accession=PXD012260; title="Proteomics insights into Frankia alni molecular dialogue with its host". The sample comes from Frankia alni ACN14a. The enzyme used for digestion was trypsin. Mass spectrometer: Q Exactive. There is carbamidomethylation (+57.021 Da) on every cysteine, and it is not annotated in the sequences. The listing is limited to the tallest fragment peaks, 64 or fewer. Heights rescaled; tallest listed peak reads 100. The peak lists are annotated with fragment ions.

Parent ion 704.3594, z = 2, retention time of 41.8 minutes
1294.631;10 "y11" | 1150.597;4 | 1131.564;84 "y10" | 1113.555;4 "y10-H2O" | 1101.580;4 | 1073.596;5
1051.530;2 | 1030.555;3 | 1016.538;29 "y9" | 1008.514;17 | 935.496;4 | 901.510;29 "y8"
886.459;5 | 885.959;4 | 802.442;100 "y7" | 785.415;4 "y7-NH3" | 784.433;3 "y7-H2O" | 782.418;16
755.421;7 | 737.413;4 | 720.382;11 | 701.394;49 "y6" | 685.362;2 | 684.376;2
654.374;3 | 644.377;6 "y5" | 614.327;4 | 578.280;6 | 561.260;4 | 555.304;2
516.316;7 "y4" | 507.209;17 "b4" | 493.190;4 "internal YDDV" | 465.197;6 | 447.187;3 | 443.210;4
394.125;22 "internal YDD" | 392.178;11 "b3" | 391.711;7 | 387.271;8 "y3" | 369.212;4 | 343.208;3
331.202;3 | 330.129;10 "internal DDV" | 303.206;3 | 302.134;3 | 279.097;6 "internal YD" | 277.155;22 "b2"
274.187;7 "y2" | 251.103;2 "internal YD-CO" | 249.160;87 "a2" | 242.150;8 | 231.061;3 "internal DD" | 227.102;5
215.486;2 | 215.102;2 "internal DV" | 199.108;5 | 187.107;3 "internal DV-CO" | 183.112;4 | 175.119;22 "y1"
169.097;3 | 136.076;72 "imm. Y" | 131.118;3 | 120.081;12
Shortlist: {"LYDDVTGQELVR": "99%"}
Mods: none
Monoisotopic mass: 1406.7042 Da
Explained intensity: 77%
Bonds covered: 11 of 11
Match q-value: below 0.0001
Source protein: Transport associated protein (FRAAL6074, Q0RCX6)
Protein's organism: Frankia alni